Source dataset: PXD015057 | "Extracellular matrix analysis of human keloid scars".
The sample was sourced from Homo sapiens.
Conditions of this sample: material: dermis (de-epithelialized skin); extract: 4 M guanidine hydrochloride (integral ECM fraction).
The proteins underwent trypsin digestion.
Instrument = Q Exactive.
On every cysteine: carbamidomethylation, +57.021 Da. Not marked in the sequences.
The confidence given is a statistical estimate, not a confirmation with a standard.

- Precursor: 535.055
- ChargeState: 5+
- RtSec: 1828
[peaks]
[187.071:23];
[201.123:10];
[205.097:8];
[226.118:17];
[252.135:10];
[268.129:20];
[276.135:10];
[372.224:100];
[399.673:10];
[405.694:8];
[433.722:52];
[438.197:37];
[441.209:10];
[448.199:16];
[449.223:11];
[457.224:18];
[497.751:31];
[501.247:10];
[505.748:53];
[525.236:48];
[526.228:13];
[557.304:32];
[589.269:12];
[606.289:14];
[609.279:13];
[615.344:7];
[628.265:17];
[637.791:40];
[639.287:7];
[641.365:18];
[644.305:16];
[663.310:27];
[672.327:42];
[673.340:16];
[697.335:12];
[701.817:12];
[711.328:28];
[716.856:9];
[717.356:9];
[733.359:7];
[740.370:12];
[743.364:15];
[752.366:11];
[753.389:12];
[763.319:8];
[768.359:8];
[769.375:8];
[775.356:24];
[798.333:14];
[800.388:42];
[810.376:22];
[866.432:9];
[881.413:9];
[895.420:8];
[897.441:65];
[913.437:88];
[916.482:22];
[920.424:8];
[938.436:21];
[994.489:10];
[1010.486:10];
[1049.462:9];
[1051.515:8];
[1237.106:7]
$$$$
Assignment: GAPGDRGEP[+15.9949]GPP[+15.9949]GPAGFAGPPGADGQPGAK, outside chance or GAP[+15.9949]GDRGEP[+15.9949]GPPGPAGFAGPPGADGQPGAK, outside chance or GAP[+15.9949]GDRGEPGPP[+15.9949]GPAGFAGPPGADGQPGAK, outside chance
Assignments for the first candidate:
201.123 y2-NH3
226.118 b3
252.135 internal GPP
268.129 internal P[+15.9949]GP
276.135 internal AGF
372.224 y4
438.197 internal P[+15.9949]GPP[+15.9949]G
449.223 y10++
497.751 y11++
501.247 internal PAGFAG
526.228 internal PGADGQ
557.304 y6
589.269 b13++
637.791 b14++
672.327 y7
701.817 b16++
743.364 y8
775.356 b17++
800.388 y9
897.441 y10
994.489 y11
1049.462 b24-NH3++
1051.515 y12